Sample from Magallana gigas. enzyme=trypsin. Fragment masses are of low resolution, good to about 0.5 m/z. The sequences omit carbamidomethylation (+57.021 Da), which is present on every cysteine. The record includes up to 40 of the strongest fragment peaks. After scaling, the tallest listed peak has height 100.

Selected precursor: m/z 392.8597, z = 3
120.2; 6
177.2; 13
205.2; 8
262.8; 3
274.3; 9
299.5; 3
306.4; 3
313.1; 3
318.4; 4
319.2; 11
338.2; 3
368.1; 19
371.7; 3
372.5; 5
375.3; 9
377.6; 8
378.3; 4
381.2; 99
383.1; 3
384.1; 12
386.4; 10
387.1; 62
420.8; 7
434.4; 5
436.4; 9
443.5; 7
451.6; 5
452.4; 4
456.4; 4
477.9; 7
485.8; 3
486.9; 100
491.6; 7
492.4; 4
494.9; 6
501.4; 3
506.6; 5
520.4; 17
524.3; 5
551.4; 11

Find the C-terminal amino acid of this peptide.
The residue is lysine (K).

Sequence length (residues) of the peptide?
It contains 11 residues.

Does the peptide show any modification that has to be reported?
No.

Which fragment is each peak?
319.2 = y(3); 434.4 = y(4); 318.4 = y(6)^2; 436.4 = y(8)^2; 486.9 = y(9)^2; 205.2 = b(2); 551.4 = y(10)-H2O^2; 177.2 = a(2); 120.2 = imm(F)

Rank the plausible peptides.
1. GFTVHSNDATK (prob. 0.99)

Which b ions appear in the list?
b2.

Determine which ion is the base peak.
m/z: 486.9 | Ion: y(9)^2 | Description: the last 9 residues (TVHSNDATK), charge 2+